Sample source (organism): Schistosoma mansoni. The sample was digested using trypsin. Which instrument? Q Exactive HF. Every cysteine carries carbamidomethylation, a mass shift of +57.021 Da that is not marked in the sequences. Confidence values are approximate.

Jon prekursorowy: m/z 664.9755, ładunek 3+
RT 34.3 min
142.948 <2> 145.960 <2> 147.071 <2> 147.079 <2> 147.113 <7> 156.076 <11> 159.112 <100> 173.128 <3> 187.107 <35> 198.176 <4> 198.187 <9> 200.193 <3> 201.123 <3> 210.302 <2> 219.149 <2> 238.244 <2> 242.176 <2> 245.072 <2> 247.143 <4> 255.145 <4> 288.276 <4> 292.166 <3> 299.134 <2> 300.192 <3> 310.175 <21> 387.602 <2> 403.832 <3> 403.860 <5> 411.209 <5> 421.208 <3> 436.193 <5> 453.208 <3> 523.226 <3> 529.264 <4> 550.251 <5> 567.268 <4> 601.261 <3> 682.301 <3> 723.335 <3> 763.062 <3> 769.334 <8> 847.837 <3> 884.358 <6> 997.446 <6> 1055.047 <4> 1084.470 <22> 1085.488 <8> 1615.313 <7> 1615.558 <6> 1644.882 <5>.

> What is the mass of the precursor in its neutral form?
1991.905 Da, where the mass equals 3 times (m/z − 1.00728).

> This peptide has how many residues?
Residue count: 18.

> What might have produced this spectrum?
SVLSSPSNHSIDSDQEYK, 0.99

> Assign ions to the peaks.
147.079,y2-NH3²⁺
147.113,y1
159.112,a2
173.128,int(LS-CO)
187.107,b2
201.123,int(LS)
292.166,y2-H2O
299.134,int(PSN)
300.192,b3
310.175,y2
421.208,y3-H2O
436.193,int(PSNH)
453.208,int(HSID)
523.226,int(PSNHS)
550.251,y4-NH3
567.268,y4
682.301,y5
769.334,y6
884.358,y7
997.446,y8
1084.470,y9